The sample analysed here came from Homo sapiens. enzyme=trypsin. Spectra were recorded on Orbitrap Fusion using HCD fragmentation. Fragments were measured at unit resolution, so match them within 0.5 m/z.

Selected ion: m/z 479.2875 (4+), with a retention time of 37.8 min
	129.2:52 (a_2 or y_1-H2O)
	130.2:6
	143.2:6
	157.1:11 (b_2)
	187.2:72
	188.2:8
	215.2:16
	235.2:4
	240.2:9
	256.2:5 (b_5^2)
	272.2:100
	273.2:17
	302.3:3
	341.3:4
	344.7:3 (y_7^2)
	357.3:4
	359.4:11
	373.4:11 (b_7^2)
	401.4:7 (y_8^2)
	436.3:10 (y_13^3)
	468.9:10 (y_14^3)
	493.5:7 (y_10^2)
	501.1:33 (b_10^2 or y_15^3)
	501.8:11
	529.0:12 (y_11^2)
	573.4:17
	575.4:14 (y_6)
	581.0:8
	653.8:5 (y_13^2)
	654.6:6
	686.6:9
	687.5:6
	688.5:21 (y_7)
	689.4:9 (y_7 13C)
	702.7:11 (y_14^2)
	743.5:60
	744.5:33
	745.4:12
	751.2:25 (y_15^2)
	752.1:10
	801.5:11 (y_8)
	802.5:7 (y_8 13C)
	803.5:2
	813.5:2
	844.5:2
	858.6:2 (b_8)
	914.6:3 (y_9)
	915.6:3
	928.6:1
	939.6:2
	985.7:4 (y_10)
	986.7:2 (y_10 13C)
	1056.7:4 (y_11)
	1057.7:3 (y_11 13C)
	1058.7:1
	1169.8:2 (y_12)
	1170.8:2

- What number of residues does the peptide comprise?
  Its length is 19 residues.

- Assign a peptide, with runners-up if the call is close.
    GVEKPPHLAALILARGGSK (confidence 0.99)

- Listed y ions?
  y6, y7, y8, y9, y10, y11, y12, y13, y14 and y15.